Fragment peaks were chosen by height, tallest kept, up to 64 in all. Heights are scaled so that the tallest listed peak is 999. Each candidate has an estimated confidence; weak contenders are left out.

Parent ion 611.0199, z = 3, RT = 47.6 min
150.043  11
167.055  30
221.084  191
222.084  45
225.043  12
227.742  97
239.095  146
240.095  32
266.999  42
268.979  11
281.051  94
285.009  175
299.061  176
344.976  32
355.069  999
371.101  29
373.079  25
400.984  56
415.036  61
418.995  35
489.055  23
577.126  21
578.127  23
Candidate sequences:
* GFTLNGAASSLLIIAQVR, 0.60
Precursor neutral mass: 1830.038 Da
Annotation: -

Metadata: Digestion of the proteins employed trypsin. Method used for fragmentation: HCD.